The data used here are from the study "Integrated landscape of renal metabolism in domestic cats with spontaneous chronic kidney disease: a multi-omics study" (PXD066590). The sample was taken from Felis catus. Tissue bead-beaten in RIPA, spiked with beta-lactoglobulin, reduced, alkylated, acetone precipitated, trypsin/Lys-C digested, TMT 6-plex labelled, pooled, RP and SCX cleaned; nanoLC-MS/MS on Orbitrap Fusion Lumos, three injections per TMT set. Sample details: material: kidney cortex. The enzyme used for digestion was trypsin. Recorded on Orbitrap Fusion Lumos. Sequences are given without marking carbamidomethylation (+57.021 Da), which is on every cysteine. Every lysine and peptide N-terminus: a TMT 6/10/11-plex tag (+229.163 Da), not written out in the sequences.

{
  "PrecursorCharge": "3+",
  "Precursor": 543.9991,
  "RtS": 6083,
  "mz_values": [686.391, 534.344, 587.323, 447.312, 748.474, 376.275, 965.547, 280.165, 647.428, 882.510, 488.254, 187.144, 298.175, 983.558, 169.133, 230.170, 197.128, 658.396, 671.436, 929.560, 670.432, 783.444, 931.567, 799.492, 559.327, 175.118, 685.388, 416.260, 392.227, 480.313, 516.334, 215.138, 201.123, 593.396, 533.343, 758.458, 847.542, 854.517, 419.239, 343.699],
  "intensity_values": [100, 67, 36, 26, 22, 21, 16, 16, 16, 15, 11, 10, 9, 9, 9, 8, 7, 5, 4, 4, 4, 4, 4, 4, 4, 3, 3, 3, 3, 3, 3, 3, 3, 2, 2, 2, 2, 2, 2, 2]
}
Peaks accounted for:
686.391,b4
534.344,y3
587.323,b3
447.312,y2
748.474,y5
376.275,y1
965.547,b7-H2O
280.165,int PVT-H2O
647.428,y4
882.510,b6
488.254,b2
187.144,int TI-CO
298.175,int PVT
983.558,b7
169.133,int VP-CO
230.170,whole tag
197.128,int VP
658.396,a4
783.444,b5
559.327,a3
516.334,y3-H2O
215.138,int TI
201.123,int VT
847.542,y6
854.517,a6
Candidate: EEVVPVTISAK
Estimated probability: 99%
Modified residues: only the fixed ones; Monoisotopic mass: 1628.9755 Da; Precursor mass error: +0.0 ppm; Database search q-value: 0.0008; Source protein: Acetyl-CoA acetyltransferase, mitochondrial (ACAT1, A0ABI7XE45); Protein positions: 233-243; Species: Felis catus; Precursor neutral mass: 1628.975 Da; Termini: one end was not made by the enzyme; Order not shown by the fragments: E1-E2